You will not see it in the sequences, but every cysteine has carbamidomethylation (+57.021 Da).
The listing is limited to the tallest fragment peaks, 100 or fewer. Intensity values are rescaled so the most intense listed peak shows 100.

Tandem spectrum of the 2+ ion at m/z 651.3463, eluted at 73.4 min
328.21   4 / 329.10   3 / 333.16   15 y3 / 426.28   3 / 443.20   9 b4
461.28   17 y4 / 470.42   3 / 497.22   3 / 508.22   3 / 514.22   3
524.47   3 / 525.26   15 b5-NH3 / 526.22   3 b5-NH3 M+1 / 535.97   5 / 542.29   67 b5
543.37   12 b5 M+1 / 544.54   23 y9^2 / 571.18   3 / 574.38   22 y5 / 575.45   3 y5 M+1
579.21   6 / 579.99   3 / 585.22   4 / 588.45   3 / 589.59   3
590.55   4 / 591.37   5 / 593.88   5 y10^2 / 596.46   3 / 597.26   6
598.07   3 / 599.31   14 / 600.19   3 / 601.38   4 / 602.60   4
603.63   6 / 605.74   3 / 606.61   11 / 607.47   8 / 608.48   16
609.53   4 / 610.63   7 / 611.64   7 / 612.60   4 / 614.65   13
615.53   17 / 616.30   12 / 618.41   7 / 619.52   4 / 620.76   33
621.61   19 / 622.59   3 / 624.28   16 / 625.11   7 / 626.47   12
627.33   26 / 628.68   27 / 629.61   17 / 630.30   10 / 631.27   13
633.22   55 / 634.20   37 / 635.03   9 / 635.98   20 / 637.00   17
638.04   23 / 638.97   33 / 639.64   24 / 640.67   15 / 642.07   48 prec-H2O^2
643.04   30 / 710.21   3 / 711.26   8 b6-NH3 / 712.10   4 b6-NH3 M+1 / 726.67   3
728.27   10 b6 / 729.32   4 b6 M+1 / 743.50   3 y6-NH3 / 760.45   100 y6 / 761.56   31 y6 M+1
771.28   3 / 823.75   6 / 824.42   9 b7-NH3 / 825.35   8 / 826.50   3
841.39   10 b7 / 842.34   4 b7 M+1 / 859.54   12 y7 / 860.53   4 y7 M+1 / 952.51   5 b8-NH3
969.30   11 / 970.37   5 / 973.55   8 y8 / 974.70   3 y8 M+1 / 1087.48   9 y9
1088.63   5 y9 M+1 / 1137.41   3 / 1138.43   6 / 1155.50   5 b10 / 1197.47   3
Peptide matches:
* DVNNVWIQSVK (99%)
Mods: none
Monoisotopic mass: 1300.6776 Da
Mass error: +0.4 ppm
Bonds covered: 9 of 10
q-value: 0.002
Species: Saccharomyces cerevisiae
Observed mass: 1300.678 Da
Residues the ladder does not order: S9-V10

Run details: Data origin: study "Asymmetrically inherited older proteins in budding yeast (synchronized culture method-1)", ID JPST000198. Source organism: Saccharomyces cerevisiae. The study looks for older proteins that are asymmetrically kept by budding yeast mother cells during division. Cells were synchronized in G1 with alpha-factor mating pheromone, then grown through one cycle while newly made proteins were labelled with a stable isotope amino acid. Mother and daughter cells were then separated and analysed in three datasets, each split into fractions. Sample details: material: daughter cells; treatment: alpha-factor synchronization; time: one cell cycle after G1 release; fraction: fraction 7. Digestion of the proteins employed trypsin. Measured on LTQ Orbitrap. Expect fragment mass errors of up to 0.5 m/z.